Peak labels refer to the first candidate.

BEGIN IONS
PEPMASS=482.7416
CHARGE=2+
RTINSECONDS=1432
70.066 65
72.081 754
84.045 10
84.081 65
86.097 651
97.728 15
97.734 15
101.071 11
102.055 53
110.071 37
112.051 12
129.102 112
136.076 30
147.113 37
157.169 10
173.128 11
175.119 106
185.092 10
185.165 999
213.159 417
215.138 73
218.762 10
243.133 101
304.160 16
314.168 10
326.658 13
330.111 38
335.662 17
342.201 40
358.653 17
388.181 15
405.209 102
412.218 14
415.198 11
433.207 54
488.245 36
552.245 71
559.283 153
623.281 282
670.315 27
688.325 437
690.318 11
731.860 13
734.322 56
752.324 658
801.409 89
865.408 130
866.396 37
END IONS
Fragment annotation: 72.081: V immonium, 84.045: E-H2O immonium, 86.097: L/I immonium, 102.055: E immonium, 175.119: y1, 185.165: a2, 213.159: b2, 215.138: int LE-CO, 243.133: int LE, 304.160: y2, 314.168: int LEA, 342.201: b3, 388.181: y3-NH3, 405.209: y3, 433.207: y7(2+), 488.245: y4-CH4SO, 552.245: y4, 559.283: y5-CH4SO, 623.281: y5, 688.325: y6-CH4SO, 752.324: y6, 801.409: y7-CH4SO, 865.408: y7
Shortlist:
* VLEAM[+15.9949]TER [99%]
Modified residues: oxidation on M5 | Precursor error: -0.9 ppm | Explained intensity: 88% | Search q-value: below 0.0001 | Protein: Protein diaphanous homolog 1 (DIAPH1, O60610) | Location: 279-286 | Observed mass: 963.469 Da | Order not fixed by the main ion series: none

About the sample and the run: The sample analysed here came from Homo sapiens. Sample details: strain: M9-ENL1; material: cell lysate; extract: neutravidin pull-down with biotinylated micheliolide probe. Peptides were generated by digestion with trypsin. Spectra from Q Exactive Plus, fragmentation method HCD.